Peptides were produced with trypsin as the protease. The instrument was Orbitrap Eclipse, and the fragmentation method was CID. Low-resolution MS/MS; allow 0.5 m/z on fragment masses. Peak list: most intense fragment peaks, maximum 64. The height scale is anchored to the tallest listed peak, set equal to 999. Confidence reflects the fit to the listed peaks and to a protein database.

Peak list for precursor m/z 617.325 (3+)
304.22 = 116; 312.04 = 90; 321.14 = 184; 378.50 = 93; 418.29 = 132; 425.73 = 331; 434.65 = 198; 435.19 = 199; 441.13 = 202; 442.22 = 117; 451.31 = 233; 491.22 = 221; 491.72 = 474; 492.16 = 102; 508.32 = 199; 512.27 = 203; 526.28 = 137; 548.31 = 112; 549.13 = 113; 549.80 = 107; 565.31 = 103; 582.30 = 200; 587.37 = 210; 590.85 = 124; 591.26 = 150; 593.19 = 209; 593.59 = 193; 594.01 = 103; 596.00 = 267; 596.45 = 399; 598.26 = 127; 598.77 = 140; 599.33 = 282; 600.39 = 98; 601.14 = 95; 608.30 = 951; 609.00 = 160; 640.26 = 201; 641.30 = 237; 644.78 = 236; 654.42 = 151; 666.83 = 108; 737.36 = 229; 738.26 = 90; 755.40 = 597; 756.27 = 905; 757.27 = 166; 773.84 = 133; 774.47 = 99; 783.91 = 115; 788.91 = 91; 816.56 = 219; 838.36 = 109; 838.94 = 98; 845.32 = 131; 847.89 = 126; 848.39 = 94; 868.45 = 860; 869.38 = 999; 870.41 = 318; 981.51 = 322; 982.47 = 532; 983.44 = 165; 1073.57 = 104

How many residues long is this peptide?
13 residues.

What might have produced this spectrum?
[+304.2071]-AYDTIIIDEAHER 99%

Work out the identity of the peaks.
ion	m/z
y2	304.22
y5++	321.14
y7++	435.19
y3	441.13
b6++	491.22
y4	512.27
y9++ or b7++	548.31
b8-H2O++	596.45
y10++	598.77
y5	641.30
b4-H2O	737.36
b4-H2O M+1	738.26
b4	755.40
y6	756.27
y6 M+1	757.27
b11++	773.84
b12++	838.36
b5	868.45
y7	869.38
y7 M+1	870.41
b6	981.51
y8	982.47
y8 M+1	983.44